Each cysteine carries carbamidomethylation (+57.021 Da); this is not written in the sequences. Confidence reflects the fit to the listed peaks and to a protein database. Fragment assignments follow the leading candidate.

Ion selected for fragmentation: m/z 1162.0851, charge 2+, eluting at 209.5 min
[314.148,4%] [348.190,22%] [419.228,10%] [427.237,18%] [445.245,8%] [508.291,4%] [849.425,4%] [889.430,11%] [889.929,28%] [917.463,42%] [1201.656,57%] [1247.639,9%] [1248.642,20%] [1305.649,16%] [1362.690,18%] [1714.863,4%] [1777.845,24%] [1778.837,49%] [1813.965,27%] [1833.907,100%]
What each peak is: 849.425 (y(8)); 1305.649 (y(12)); 1833.907 (y(18)); 917.463 (y(18)(2+)); 348.190 (b(3) +AYL); 419.228 (b(4) +A); 1778.837 (b(18))
Sequence: AYLAAPGGFLGEDVLGSCATVVR
Chance of being right: 0.90
Alternatives: none close
Modifications: only the fixed ones
Formula: C103H163N27O32S
Monoisotopic mass: 2322.1678 Da
Precursor error: -5.2 ppm
Bond coverage: 6 of 22
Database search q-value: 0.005
Protein match: Urea amidolyase-related protein (PP_4575, Q88E91)
Protein positions: 113-135
Taxon: Pseudomonas putida

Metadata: Sample: Pseudomonas putida KT2440. Experimental condition: strain: PaW85 (KT2440 isogenic); material: whole cells; genotype: truA deletion; medium: M9 glucose + casamino acids; time: mid-log phase. Enzyme used for proteolysis: trypsin. The instrument was LTQ Orbitrap XL.